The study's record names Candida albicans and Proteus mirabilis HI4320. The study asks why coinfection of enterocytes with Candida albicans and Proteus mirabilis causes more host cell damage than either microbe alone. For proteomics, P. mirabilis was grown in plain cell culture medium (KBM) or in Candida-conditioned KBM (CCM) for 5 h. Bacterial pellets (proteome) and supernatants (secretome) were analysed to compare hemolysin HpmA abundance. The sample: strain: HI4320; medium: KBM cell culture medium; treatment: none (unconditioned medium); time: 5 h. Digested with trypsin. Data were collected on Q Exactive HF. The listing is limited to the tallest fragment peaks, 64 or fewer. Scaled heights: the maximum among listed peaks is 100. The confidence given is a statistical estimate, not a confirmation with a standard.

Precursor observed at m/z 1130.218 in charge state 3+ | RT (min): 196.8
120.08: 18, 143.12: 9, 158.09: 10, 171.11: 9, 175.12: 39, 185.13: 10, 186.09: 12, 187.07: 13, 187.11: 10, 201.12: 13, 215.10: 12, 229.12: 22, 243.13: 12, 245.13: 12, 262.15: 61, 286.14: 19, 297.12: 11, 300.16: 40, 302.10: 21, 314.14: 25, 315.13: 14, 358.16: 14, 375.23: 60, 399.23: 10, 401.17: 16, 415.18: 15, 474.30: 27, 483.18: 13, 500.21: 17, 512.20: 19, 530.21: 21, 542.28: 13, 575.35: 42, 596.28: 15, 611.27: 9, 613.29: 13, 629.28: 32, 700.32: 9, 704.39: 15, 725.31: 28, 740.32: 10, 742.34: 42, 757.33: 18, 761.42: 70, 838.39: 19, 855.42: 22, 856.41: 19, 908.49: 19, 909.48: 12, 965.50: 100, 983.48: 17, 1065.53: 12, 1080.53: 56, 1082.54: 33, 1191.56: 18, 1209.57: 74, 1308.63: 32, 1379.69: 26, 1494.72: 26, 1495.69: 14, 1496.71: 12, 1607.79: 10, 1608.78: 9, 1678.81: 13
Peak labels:
- 175.12: y1
- 262.15: y2
- 375.23: y3
- 474.30: y4
- 575.35: y5
- 704.39: y6
- 761.42: y7
- 908.49: y8
- 965.50: y9
- 1080.53: y10
- 1209.57: y11
- 1308.63: y12
- 1379.69: y13
- 1494.72: y14
- 1607.79: y15
- 1678.81: y16
- 186.09: b2
- 314.14: b3
- 500.21: b5
- 613.29: b6
- 742.34: b7
- 855.42: b8
- 983.48: b9
- 1082.54: b10
- 1496.71: b14
- 245.13: y2-17
- 1191.56: y11-18
- 297.12: b3-17
- 483.18: b5-17
- 596.28: b6-17
- 725.31: b7-17
- 838.39: b8-17
- 1065.53: b10-17
- 158.09: a2
- 143.12: internal-VA-28
- 171.11: internal-VA
- 185.13: internal-AL
- 187.07: internal-GE
- 187.11: internal-DV-28
- 201.12: internal-TV
- 215.10: internal-DV
- 229.12: internal-ID
- 243.13: internal-EL
- 286.14: internal-DVA
- 300.16: internal-GEL
- 302.10: internal-GDE
- 315.13: internal-QGE
- 358.16: internal-DEI
- 399.23: internal-IDVA
- 401.17: internal-VGDE
- 415.18: internal-GDEI
- 120.08: F immonium
Peptide call: NAQGELEIQVGDEIDVALDAVEDGFGETVLSR (confident)
Chemical formula: C144H230N38O56
Monoisotopic mass: 3387.6318 Da
Intensity explained: 87%
Bonds covered: 25 of 31
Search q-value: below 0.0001
Source protein: 30S ribosomal protein S1 (rpsA, B4ET27)
Species: Proteus mirabilis
Order taken from the database: N1-A2, G4-E5, G11-I14, D15-V16